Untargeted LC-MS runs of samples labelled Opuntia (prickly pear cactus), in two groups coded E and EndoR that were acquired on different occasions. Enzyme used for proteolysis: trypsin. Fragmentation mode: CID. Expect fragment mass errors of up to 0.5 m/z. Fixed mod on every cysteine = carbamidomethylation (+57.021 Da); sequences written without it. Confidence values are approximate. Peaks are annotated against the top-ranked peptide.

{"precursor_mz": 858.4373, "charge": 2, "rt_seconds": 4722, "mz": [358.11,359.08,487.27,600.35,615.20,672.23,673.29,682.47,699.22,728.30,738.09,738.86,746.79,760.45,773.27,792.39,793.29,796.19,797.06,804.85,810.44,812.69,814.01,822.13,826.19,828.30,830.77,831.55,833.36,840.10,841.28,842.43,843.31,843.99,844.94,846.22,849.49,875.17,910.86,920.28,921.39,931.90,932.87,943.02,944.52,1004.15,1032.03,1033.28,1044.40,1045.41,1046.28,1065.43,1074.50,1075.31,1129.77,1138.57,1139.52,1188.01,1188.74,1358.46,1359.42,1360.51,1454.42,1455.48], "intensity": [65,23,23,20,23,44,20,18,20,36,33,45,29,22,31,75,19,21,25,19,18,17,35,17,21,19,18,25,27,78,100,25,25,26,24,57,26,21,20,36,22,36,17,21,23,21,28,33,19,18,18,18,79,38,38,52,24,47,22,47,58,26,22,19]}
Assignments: 358.11 y3 +NPK | 615.20 y6 +GLS | 672.23 y7 +G | 773.27 y8 +T | 920.28 y9 +F | 1033.28 y10 +L | 796.19 b7 | 1044.40 b9 +FT | 1358.46 b13 | 1454.42 b14-H2O | 849.49 precursor-H2O++ | 359.08 y3 13C | 673.29 y7 13C | 921.39 y9 13C
Best hit: SDFSFVLFTGGLSNPK - strong, 90%
Formula: C80H118N18O24 | Precursor error: +2.0 ppm | Intensity explained: 22% | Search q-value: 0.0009 | Measured neutral mass: 1714.860 Da